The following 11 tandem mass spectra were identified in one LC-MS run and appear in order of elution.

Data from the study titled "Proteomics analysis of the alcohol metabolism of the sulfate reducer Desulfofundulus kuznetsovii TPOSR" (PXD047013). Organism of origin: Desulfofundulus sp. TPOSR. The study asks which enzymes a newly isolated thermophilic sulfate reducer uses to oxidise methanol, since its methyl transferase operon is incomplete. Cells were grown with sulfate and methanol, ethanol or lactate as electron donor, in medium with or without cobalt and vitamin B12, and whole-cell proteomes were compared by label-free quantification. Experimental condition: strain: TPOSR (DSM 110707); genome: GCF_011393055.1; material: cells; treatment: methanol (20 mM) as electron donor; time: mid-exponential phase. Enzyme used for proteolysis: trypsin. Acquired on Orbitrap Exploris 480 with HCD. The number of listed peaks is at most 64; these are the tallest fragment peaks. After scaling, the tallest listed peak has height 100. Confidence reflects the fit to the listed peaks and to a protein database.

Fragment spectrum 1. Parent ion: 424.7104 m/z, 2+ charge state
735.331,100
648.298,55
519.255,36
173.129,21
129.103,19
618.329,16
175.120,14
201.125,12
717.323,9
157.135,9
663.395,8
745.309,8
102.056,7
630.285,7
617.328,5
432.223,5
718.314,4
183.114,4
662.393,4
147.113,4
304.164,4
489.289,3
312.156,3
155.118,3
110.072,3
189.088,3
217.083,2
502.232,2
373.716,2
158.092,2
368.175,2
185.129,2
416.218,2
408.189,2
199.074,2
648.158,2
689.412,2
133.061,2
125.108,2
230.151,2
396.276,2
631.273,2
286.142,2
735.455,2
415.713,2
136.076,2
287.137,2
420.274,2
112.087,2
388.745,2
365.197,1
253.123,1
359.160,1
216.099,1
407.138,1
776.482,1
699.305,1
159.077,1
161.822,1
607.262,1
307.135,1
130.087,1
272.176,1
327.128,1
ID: LSESQER
How sure: 99%
PTMs: none
Calculated mass: 847.4036 Da
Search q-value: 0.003
Termini: one end was not made by the enzyme
Annotation:
735.331,100 y6
648.298,55 y5
519.255,36 y4
173.129,21 a2
129.103,19 unassigned
618.329,16 unassigned
175.120,14 y1
201.125,12 b2
717.323,9 y6-18
157.135,9 unassigned
663.395,8 unassigned
745.309,8 unassigned
102.056,7 Imm-E
630.285,7 y5-18
617.328,5 unassigned
432.223,5 y3
718.314,4 unassigned
183.114,4 b2-18
662.393,4 unassigned
147.113,4 unassigned
304.164,4 y2
489.289,3 unassigned
312.156,3 b3-18
155.118,3 unassigned
110.072,3 unassigned
189.088,3 int(SE-28)
217.083,2 int(SE)
502.232,2 y4-17
373.716,2 unassigned
158.092,2 y1-17
368.175,2 unassigned
185.129,2 unassigned
416.218,2 unassigned
408.189,2 unassigned
199.074,2 int(SE-18)
648.158,2 unassigned
689.412,2 unassigned
133.061,2 unassigned
125.108,2 unassigned
230.151,2 unassigned
396.276,2 unassigned
631.273,2 y5-17
286.142,2 unassigned
735.455,2 unassigned
415.713,2 unassigned
136.076,2 unassigned
287.137,2 y2-17
420.274,2 unassigned
112.087,2 Imm-R-17
388.745,2 unassigned
365.197,1 unassigned
253.123,1 unassigned
359.160,1 y6-18^2
216.099,1 int(SQ)
407.138,1 unassigned
776.482,1 unassigned
699.305,1 unassigned
159.077,1 unassigned
161.822,1 unassigned
607.262,1 unassigned
307.135,1 unassigned
130.087,1 unassigned
272.176,1 unassigned
327.128,1 unassigned

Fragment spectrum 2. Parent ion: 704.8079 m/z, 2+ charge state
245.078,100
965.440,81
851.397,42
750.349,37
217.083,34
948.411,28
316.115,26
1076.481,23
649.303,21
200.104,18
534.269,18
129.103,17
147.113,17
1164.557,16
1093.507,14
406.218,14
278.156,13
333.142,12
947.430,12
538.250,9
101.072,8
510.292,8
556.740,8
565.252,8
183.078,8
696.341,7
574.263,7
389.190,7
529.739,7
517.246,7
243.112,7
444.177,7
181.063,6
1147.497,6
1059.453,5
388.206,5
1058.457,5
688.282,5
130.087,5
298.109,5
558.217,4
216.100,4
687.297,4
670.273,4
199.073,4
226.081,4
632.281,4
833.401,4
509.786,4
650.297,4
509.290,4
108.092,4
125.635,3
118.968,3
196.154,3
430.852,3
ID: DEAQNTTDQQMK
How sure: 99%
PTMs: none
Calculated mass: 1407.5936 Da
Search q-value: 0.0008
Termini: one end was not made by the enzyme
Annotation:
245.078,100 b2
965.440,81 y8
851.397,42 y7
750.349,37 y6
217.083,34 a2
948.411,28 y8-17
316.115,26 b3
1076.481,23 y9-17
649.303,21 y5
200.104,18 int(AQ)
534.269,18 y4
129.103,17 y1-18
147.113,17 y1
1164.557,16 unassigned
1093.507,14 y9
406.218,14 y3
278.156,13 y2
333.142,12 unassigned
947.430,12 y8-18
538.250,9 y9-18^2
101.072,8 Imm-Q
510.292,8 unassigned
556.740,8 unassigned
565.252,8 unassigned
183.078,8 unassigned
696.341,7 unassigned
574.263,7 y10-17^2
389.190,7 y3-17
529.739,7 unassigned
517.246,7 y4-17
243.112,7 int(QN)
444.177,7 b4
181.063,6 unassigned
1147.497,6 y10-17
1059.453,5 unassigned
388.206,5 y3-18
1058.457,5 unassigned
688.282,5 unassigned
130.087,5 y1-17
298.109,5 b3-18
558.217,4 b5
216.100,4 int(NT)
687.297,4 unassigned
670.273,4 unassigned
199.073,4 unassigned
226.081,4 unassigned
632.281,4 y5-17
833.401,4 unassigned
509.786,4 unassigned
650.297,4 unassigned
509.290,4 unassigned
108.092,4 unassigned
125.635,3 unassigned
118.968,3 unassigned
196.154,3 unassigned
430.852,3 unassigned

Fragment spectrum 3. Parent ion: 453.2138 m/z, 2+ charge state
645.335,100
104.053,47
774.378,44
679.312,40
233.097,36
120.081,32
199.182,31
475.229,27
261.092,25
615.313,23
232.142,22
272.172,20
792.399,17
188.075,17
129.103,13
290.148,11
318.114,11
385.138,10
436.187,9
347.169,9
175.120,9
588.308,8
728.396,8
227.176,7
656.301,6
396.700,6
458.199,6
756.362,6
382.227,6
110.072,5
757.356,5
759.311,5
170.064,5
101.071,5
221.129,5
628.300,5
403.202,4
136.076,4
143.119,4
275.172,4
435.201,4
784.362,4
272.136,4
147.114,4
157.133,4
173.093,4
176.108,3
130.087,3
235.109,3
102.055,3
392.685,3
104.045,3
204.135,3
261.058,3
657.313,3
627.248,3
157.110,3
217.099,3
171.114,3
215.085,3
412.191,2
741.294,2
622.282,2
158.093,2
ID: MEGIQDGR
How sure: 99%
PTMs: none
Calculated mass: 904.4073 Da
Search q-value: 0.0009
Termini: one end was not made by the enzyme
Annotation:
645.335,100 y6
104.053,47 Imm-M
774.378,44 y7
679.312,40 unassigned
233.097,36 a2
120.081,32 unassigned
199.182,31 unassigned
475.229,27 y4
261.092,25 b2
615.313,23 unassigned
232.142,22 y2
272.172,20 unassigned
792.399,17 unassigned
188.075,17 unassigned
129.103,13 unassigned
290.148,11 unassigned
318.114,11 b3
385.138,10 unassigned
436.187,9 unassigned
347.169,9 y3
175.120,9 y1
588.308,8 y5
728.396,8 unassigned
227.176,7 unassigned
656.301,6 unassigned
396.700,6 unassigned
458.199,6 y4-17
756.362,6 y7-18
382.227,6 unassigned
110.072,5 unassigned
757.356,5 y7-17
759.311,5 unassigned
170.064,5 unassigned
101.071,5 Imm-Q
221.129,5 unassigned
628.300,5 unassigned
403.202,4 unassigned
136.076,4 unassigned
143.119,4 int(GI-28)
275.172,4 unassigned
435.201,4 unassigned
784.362,4 unassigned
272.136,4 unassigned
147.114,4 unassigned
157.133,4 unassigned
173.093,4 unassigned
176.108,3 unassigned
130.087,3 unassigned
235.109,3 unassigned
102.055,3 Imm-E
392.685,3 unassigned
104.045,3 unassigned
204.135,3 unassigned
261.058,3 unassigned
657.313,3 unassigned
627.248,3 unassigned
157.110,3 y1-18
217.099,3 unassigned
171.114,3 int(GI)
215.085,3 unassigned
412.191,2 unassigned
741.294,2 unassigned
622.282,2 unassigned
158.093,2 y1-17

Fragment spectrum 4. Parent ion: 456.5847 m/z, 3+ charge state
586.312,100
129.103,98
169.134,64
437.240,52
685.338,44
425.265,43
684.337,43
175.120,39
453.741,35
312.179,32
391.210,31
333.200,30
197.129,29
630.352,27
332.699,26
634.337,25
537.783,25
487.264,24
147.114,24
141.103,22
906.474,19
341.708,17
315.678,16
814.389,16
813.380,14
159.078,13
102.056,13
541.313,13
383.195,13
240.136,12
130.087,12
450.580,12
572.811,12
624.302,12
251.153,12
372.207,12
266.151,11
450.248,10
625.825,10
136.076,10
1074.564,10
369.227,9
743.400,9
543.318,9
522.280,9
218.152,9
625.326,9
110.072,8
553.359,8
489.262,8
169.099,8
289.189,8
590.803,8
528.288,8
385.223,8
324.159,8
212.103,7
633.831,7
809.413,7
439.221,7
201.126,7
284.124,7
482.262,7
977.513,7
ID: PVPPAPGKGYDAAK
How sure: 99%
PTMs: none
Calculated mass: 1366.7245 Da
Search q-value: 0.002
Termini: one end was not made by the enzyme
Annotation:
586.312,100 y12^2
129.103,98 y1-18
169.134,64 a2
437.240,52 unassigned
685.338,44 unassigned
425.265,43 unassigned
684.337,43 unassigned
175.120,39 unassigned
453.741,35 y9^2
312.179,32 unassigned
391.210,31 y12^3
333.200,30 unassigned
197.129,29 b2
630.352,27 unassigned
332.699,26 unassigned
634.337,25 unassigned
537.783,25 y11^2
487.264,24 unassigned
147.114,24 y1
141.103,22 unassigned
906.474,19 y9
341.708,17 unassigned
315.678,16 unassigned
814.389,16 unassigned
813.380,14 unassigned
159.078,13 unassigned
102.056,13 unassigned
541.313,13 b6-18
383.195,13 unassigned
240.136,12 unassigned
130.087,12 y1-17
450.580,12 p-18^3
572.811,12 unassigned
624.302,12 y6
251.153,12 unassigned
372.207,12 unassigned
266.151,11 int(PPA)
450.248,10 unassigned
625.825,10 unassigned
136.076,10 Imm-Y
1074.564,10 y11
369.227,9 unassigned
743.400,9 unassigned
543.318,9 unassigned
522.280,9 unassigned
218.152,9 y2
625.326,9 unassigned
110.072,8 unassigned
553.359,8 unassigned
489.262,8 y10^2
169.099,8 unassigned
289.189,8 y3
590.803,8 unassigned
528.288,8 unassigned
385.223,8 unassigned
324.159,8 unassigned
212.103,7 unassigned
633.831,7 unassigned
809.413,7 y8
439.221,7 unassigned
201.126,7 y2-17
284.124,7 unassigned
482.262,7 unassigned
977.513,7 y10

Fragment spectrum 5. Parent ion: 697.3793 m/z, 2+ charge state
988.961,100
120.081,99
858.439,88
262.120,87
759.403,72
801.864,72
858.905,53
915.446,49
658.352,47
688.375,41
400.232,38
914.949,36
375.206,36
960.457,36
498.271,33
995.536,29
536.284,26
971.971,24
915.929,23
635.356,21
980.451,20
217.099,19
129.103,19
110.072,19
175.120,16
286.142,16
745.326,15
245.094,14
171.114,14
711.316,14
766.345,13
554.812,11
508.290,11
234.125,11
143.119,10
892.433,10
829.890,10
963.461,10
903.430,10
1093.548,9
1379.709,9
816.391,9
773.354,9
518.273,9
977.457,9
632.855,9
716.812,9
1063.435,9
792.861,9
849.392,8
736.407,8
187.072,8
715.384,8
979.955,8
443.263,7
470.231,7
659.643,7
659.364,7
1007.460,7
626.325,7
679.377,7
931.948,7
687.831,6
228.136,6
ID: EGVLHVTPSPTTR
How sure: 99%
PTMs: none
Calculated mass: 1392.7361 Da
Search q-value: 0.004
Termini: one end was not made by the enzyme
Annotation:
988.961,100 unassigned
120.081,99 unassigned
858.439,88 unassigned
262.120,87 unassigned
759.403,72 y7
801.864,72 unassigned
858.905,53 unassigned
915.446,49 unassigned
658.352,47 y6
688.375,41 p-18^2
400.232,38 unassigned
914.949,36 unassigned
375.206,36 unassigned
960.457,36 unassigned
498.271,33 y9^2
995.536,29 y9
536.284,26 b5
971.971,24 unassigned
915.929,23 unassigned
635.356,21 b6
980.451,20 unassigned
217.099,19 unassigned
129.103,19 unassigned
110.072,19 Imm-H
175.120,16 y1
286.142,16 b3
745.326,15 unassigned
245.094,14 unassigned
171.114,14 unassigned
711.316,14 unassigned
766.345,13 unassigned
554.812,11 y10^2
508.290,11 a5
234.125,11 unassigned
143.119,10 unassigned
892.433,10 unassigned
829.890,10 unassigned
963.461,10 unassigned
903.430,10 unassigned
1093.548,9 unassigned
1379.709,9 unassigned
816.391,9 unassigned
773.354,9 unassigned
518.273,9 b5-18
977.457,9 unassigned
632.855,9 y12^2
716.812,9 unassigned
1063.435,9 unassigned
792.861,9 unassigned
849.392,8 unassigned
736.407,8 b7
187.072,8 b2
715.384,8 unassigned
979.955,8 unassigned
443.263,7 unassigned
470.231,7 unassigned
659.643,7 unassigned
659.364,7 unassigned
1007.460,7 unassigned
626.325,7 unassigned
679.377,7 unassigned
931.948,7 unassigned
687.831,6 unassigned
228.136,6 unassigned

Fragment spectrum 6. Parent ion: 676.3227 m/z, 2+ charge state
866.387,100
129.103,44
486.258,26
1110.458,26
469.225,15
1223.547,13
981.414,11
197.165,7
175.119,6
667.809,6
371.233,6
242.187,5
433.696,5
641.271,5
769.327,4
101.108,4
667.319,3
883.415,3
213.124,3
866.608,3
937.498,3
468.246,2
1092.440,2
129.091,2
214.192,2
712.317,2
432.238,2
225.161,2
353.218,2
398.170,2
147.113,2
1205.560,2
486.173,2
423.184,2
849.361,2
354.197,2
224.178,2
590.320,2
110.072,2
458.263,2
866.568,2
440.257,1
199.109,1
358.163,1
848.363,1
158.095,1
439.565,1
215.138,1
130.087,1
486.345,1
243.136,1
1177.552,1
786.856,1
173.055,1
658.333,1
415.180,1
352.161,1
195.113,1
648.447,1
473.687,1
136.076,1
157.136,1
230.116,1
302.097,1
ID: KIEDPGAGDYMR
How sure: 99%
PTMs: none
Calculated mass: 1350.6238 Da
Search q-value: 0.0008
Termini: one end was not made by the enzyme
Annotation:
866.387,100 y8
129.103,44 unassigned
486.258,26 b4
1110.458,26 y10
469.225,15 y3
1223.547,13 y11
981.414,11 y9
197.165,7 unassigned
175.119,6 y1
667.809,6 p-17^2
371.233,6 b3
242.187,5 b2
433.696,5 y8^2
641.271,5 y5
769.327,4 y7
101.108,4 a1
667.319,3 p-18^2
883.415,3 b9
213.124,3 unassigned
866.608,3 unassigned
937.498,3 unassigned
468.246,2 b4-18
1092.440,2 y10-18
129.091,2 unassigned
214.192,2 a2
712.317,2 y6
432.238,2 unassigned
225.161,2 b2-17
353.218,2 b3-18
398.170,2 int(PGAGD)
147.113,2 unassigned
1205.560,2 unassigned
486.173,2 unassigned
423.184,2 unassigned
849.361,2 y8-17
354.197,2 b3-17
224.178,2 b2-18
590.320,2 unassigned
110.072,2 unassigned
458.263,2 a4
866.568,2 unassigned
440.257,1 unassigned
199.109,1 unassigned
358.163,1 int(IED)
848.363,1 y8-18
158.095,1 y1-17
439.565,1 unassigned
215.138,1 unassigned
130.087,1 unassigned
486.345,1 unassigned
243.136,1 int(IE)
1177.552,1 unassigned
786.856,1 unassigned
173.055,1 int(GD)
658.333,1 unassigned
415.180,1 unassigned
352.161,1 unassigned
195.113,1 unassigned
648.447,1 unassigned
473.687,1 unassigned
136.076,1 Imm-Y
157.136,1 unassigned
230.116,1 unassigned
302.097,1 unassigned

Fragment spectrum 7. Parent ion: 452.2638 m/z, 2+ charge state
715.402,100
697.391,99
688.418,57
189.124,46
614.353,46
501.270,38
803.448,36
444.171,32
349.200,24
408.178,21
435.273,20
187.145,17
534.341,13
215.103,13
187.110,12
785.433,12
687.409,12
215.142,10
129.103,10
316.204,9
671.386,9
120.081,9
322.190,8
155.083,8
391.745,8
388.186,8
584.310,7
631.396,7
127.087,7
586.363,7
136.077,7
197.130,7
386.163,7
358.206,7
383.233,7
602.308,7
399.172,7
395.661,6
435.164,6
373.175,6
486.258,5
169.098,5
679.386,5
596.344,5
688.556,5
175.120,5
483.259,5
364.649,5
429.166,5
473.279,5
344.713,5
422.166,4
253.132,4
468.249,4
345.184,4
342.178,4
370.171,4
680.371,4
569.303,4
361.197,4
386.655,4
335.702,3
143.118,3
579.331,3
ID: VDGPVIFR picked at isotope +1
How sure: 99%
PTMs: none
Calculated mass: 901.5022 Da
Annotation:
715.402,100 unassigned
697.391,99 unassigned
688.418,57 y6
189.124,46 unassigned
614.353,46 unassigned
501.270,38 unassigned
803.448,36 y7
444.171,32 unassigned
349.200,24 unassigned
408.178,21 unassigned
435.273,20 y3
187.145,17 unassigned
534.341,13 y4
215.103,13 b2
187.110,12 a2
785.433,12 y7-18
687.409,12 unassigned
215.142,10 unassigned
129.103,10 unassigned
316.204,9 y5^2
671.386,9 y6-17
120.081,9 Imm-F
322.190,8 y2
155.083,8 unassigned
391.745,8 unassigned
388.186,8 unassigned
584.310,7 unassigned
631.396,7 y5
127.087,7 unassigned
586.363,7 unassigned
136.077,7 unassigned
197.130,7 unassigned
386.163,7 unassigned
358.206,7 unassigned
383.233,7 unassigned
602.308,7 unassigned
399.172,7 unassigned
395.661,6 unassigned
435.164,6 unassigned
373.175,6 unassigned
486.258,5 unassigned
169.098,5 unassigned
679.386,5 unassigned
596.344,5 unassigned
688.556,5 unassigned
175.120,5 y1
483.259,5 unassigned
364.649,5 unassigned
429.166,5 unassigned
473.279,5 unassigned
344.713,5 y6^2
422.166,4 unassigned
253.132,4 unassigned
468.249,4 b5
345.184,4 unassigned
342.178,4 unassigned
370.171,4 unassigned
680.371,4 unassigned
569.303,4 unassigned
361.197,4 unassigned
386.655,4 unassigned
335.702,3 unassigned
143.118,3 unassigned
579.331,3 unassigned

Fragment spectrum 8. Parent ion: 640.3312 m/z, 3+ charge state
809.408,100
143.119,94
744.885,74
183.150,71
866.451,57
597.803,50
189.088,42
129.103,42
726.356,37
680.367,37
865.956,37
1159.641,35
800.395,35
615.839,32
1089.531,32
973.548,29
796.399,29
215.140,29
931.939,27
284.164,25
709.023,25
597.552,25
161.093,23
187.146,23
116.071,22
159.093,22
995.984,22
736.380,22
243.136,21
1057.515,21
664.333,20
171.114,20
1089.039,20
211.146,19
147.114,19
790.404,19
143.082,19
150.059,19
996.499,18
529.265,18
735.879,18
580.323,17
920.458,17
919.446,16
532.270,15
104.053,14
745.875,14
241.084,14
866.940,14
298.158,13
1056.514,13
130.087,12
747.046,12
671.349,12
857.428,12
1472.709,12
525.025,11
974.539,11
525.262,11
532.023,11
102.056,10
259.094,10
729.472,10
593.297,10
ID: STIEEEASVDEIREAIK
How sure: 99%
PTMs: none
Calculated mass: 1917.9531 Da
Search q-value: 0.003
Termini: one end was not made by the enzyme
Annotation:
809.408,100 y14^2
143.119,94 unassigned
744.885,74 y13^2
183.150,71 unassigned
866.451,57 y15^2 M+1
597.803,50 unassigned
189.088,42 b2
129.103,42 y1-18
726.356,37 unassigned
680.367,37 y12^2
865.956,37 y15^2
1159.641,35 y10
800.395,35 y14-18^2
615.839,32 y11^2
1089.531,32 unassigned
973.548,29 y8
796.399,29 unassigned
215.140,29 unassigned
931.939,27 unassigned
284.164,25 b3-18
709.023,25 unassigned
597.552,25 unassigned
161.093,23 a2
187.146,23 unassigned
116.071,22 unassigned
159.093,22 unassigned
995.984,22 unassigned
736.380,22 y13-17^2
243.136,21 unassigned
1057.515,21 unassigned
664.333,20 unassigned
171.114,20 unassigned
1089.039,20 unassigned
211.146,19 unassigned
147.114,19 y1
790.404,19 unassigned
143.082,19 unassigned
150.059,19 unassigned
996.499,18 unassigned
529.265,18 unassigned
735.879,18 y13-18^2
580.323,17 y10^2
920.458,17 unassigned
919.446,16 unassigned
532.270,15 unassigned
104.053,14 unassigned
745.875,14 unassigned
241.084,14 unassigned
866.940,14 unassigned
298.158,13 unassigned
1056.514,13 unassigned
130.087,12 y1-17
747.046,12 unassigned
671.349,12 y12-18^2
857.428,12 y15-17^2
1472.709,12 unassigned
525.025,11 unassigned
974.539,11 unassigned
525.262,11 unassigned
532.023,11 unassigned
102.056,10 Imm-E
259.094,10 unassigned
729.472,10 y6
593.297,10 unassigned

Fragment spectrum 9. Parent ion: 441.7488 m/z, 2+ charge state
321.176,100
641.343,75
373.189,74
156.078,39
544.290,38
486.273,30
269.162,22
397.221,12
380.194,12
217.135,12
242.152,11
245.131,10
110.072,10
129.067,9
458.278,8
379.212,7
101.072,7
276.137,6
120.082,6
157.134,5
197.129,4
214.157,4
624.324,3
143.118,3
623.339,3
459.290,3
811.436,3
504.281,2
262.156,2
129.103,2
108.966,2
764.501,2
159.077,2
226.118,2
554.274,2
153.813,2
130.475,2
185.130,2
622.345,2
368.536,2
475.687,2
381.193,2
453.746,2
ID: AGLPFQIH
How sure: 99%
PTMs: none
Calculated mass: 881.4759 Da
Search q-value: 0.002
Termini: one end was not made by the enzyme
Annotation:
321.176,100 y5^2
641.343,75 y5
373.189,74 int(PFQ)
156.078,39 y1
544.290,38 y4
486.273,30 b5
269.162,22 y2
397.221,12 y3
380.194,12 y3-17
217.135,12 int(PF-28)
242.152,11 b3
245.131,10 int(PF)
110.072,10 Imm-H
129.067,9 b2
458.278,8 a5
379.212,7 y3-18
101.072,7 a2
276.137,6 int(FQ)
120.082,6 Imm-F
157.134,5 unassigned
197.129,4 unassigned
214.157,4 a3
624.324,3 unassigned
143.118,3 unassigned
623.339,3 unassigned
459.290,3 unassigned
811.436,3 unassigned
504.281,2 unassigned
262.156,2 unassigned
129.103,2 unassigned
108.966,2 unassigned
764.501,2 unassigned
159.077,2 unassigned
226.118,2 unassigned
554.274,2 unassigned
153.813,2 unassigned
130.475,2 unassigned
185.130,2 unassigned
622.345,2 unassigned
368.536,2 unassigned
475.687,2 unassigned
381.193,2 unassigned
453.746,2 unassigned

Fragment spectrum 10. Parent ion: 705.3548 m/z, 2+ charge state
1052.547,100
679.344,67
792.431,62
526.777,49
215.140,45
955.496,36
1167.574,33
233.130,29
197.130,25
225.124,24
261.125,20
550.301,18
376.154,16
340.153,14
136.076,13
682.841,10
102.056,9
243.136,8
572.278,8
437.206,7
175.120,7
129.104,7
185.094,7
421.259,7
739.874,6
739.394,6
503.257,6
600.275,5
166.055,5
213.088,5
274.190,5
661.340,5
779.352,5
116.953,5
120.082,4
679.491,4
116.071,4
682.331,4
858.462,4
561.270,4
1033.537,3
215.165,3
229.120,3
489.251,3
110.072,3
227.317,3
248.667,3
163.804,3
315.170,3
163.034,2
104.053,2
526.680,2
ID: ELDPYIEEFVR
How sure: 99%
PTMs: none
Calculated mass: 1408.6874 Da
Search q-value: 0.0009
Termini: one end was not made by the enzyme
Annotation:
1052.547,100 y8
679.344,67 y5
792.431,62 y6
526.777,49 y8^2
215.140,45 a2
955.496,36 y7
1167.574,33 y9
233.130,29 int(PY-28)
197.130,25 unassigned
225.124,24 b2-18
261.125,20 int(PY)
550.301,18 y4
376.154,16 int(DPY)
340.153,14 b3-18
136.076,13 Imm-Y
682.841,10 unassigned
102.056,9 a1
243.136,8 b2
572.278,8 unassigned
437.206,7 b4-18
175.120,7 y1
129.104,7 unassigned
185.094,7 int(DP-28)
421.259,7 y3
739.874,6 unassigned
739.394,6 unassigned
503.257,6 int(PYIE)
600.275,5 b5-18
166.055,5 unassigned
213.088,5 int(DP)
274.190,5 y2
661.340,5 y5-18
779.352,5 unassigned
116.953,5 unassigned
120.082,4 Imm-F
679.491,4 unassigned
116.071,4 unassigned
682.331,4 unassigned
858.462,4 unassigned
561.270,4 unassigned
1033.537,3 unassigned
215.165,3 unassigned
229.120,3 int(LD)
489.251,3 unassigned
110.072,3 unassigned
227.317,3 unassigned
248.667,3 unassigned
163.804,3 unassigned
315.170,3 unassigned
163.034,2 unassigned
104.053,2 unassigned
526.680,2 unassigned

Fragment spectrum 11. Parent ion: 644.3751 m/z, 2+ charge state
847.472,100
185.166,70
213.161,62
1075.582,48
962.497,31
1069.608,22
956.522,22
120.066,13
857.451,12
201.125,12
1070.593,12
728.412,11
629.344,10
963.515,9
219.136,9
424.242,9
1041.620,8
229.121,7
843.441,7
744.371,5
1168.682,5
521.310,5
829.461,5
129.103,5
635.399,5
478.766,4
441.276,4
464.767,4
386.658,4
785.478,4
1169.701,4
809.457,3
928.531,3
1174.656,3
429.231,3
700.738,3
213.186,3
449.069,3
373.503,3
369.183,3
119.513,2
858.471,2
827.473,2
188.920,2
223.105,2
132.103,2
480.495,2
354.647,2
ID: LVIDPDRFLVT
How sure: 99%
PTMs: none
Calculated mass: 1286.7234 Da
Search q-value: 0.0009
Termini: one end was not made by the enzyme
Annotation:
847.472,100 y7
185.166,70 a2
213.161,62 b2
1075.582,48 y9
962.497,31 y8
1069.608,22 b9
956.522,22 b8
120.066,13 y1
857.451,12 unassigned
201.125,12 y2-18
1070.593,12 unassigned
728.412,11 int(PDRFLV)
629.344,10 int(PDRFL)
963.515,9 unassigned
219.136,9 y2
424.242,9 y7^2
1041.620,8 a9
229.121,7 int(ID)
843.441,7 unassigned
744.371,5 unassigned
1168.682,5 b10
521.310,5 unassigned
829.461,5 y7-18
129.103,5 unassigned
635.399,5 y5
478.766,4 b8^2
441.276,4 b4
464.767,4 unassigned
386.658,4 unassigned
785.478,4 unassigned
1169.701,4 unassigned
809.457,3 b7
928.531,3 a8
1174.656,3 y10
429.231,3 unassigned
700.738,3 unassigned
213.186,3 unassigned
449.069,3 unassigned
373.503,3 unassigned
369.183,3 unassigned
119.513,2 unassigned
858.471,2 unassigned
827.473,2 unassigned
188.920,2 unassigned
223.105,2 unassigned
132.103,2 unassigned
480.495,2 unassigned
354.647,2 unassigned